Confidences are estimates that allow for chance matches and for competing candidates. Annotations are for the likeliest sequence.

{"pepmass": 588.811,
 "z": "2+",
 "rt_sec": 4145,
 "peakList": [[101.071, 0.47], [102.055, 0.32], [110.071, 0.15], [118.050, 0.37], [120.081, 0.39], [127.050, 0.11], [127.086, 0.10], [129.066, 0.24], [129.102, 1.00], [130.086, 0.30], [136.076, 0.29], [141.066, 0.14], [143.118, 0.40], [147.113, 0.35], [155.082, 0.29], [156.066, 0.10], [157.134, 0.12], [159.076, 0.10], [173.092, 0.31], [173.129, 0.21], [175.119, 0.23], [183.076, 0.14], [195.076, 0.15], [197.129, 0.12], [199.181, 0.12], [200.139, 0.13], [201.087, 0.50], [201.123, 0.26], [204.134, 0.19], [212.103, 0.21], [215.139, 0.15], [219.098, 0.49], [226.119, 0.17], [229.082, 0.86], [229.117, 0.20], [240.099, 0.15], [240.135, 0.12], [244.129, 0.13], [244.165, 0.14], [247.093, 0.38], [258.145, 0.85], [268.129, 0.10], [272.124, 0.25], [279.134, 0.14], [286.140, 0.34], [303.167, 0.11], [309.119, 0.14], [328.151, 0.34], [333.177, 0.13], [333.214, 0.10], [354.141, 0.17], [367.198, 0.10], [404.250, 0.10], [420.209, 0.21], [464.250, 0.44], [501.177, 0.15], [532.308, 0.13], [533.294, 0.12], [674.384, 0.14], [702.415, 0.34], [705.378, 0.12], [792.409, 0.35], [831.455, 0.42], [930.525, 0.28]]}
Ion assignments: 147.113 -> y1, 333.177 -> y2, 420.209 -> y3, 533.294 -> y4, 705.378 -> y6, 792.409 -> y7, 201.087 -> b2, 272.124 -> b3, 129.102 -> y1-H2O, 130.086 -> y1-NH3, 183.076 -> b2-H2O, 367.198 -> b4-H2O, 102.055 -> a1, 173.092 -> a2, 244.129 -> a3
Proposed peptide: EAALSTALSE[Carbamidomethyl]K, probability 0.75
Observed mass: 1175.607 Da

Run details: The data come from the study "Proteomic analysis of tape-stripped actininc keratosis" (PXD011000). Sample organism: Homo sapiens. Tape-stripped stratum corneum; RapiGest extraction with sonication and heating, TCEP reduction, iodoacetamide alkylation, trypsin digestion, Oasis HLB desalting; label-free LC-MS/MS on Q Exactive. The sample: material: skin stratum corneum (tape strip); clinical group: actinic keratosis lesion. Peptides were produced with trypsin as the protease. The fragmentation method was HCD, and the measurements were made on Q Exactive.